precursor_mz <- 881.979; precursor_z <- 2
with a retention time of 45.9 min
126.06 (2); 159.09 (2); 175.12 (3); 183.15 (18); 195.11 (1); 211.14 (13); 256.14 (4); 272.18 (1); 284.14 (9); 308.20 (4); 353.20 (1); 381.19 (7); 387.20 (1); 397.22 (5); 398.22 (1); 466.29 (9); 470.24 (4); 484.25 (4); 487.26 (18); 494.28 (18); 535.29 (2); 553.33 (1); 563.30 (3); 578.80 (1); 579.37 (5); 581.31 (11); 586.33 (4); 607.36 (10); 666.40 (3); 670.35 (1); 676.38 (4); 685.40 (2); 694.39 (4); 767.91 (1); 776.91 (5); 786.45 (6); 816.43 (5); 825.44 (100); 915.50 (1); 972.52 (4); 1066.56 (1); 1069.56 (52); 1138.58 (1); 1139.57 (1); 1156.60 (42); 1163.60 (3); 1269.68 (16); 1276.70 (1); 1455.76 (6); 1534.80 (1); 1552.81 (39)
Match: LPPWLSPGETVVPSQR
Probability correct: 99%
Could also be: none
Monoisotopic mass: 1761.9414 Da; Bond coverage: 13 of 15
Fragment assignments:
159.09: immonium W
175.12: y_1
183.15: a_2
195.11: int PP
211.14: b_2
256.14: int PW-CO
284.14: int PW
308.20: b_3
381.19: int PPW
387.20: int WLS
397.22: int PWL
466.29: a_4
470.24: y_4-NH3
484.25: int PWLS
487.26: y_4
494.28: b_4
535.29: y_10++
578.80: y_11++
579.37: a_5
581.31: int PPWLS
586.33: y_5
607.36: b_5
666.40: a_6
676.38: b_6-H2O
685.40: y_6
694.39: b_6
767.91: y_14-H2O++
776.91: y_14++
786.45: y_7
816.43: y_15-H2O++
825.44: y_15++
915.50: y_8
972.52: y_9
1069.56: y_10
1138.58: y_11-H2O
1139.57: y_11-NH3
1156.60: y_11
1269.68: y_12
1276.70: b_12
1455.76: y_13
1534.80: y_14-H2O
1552.81: y_14

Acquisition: Experimental condition: run type: standard. These are HCD spectra. These are synthetic peptides, not a digest.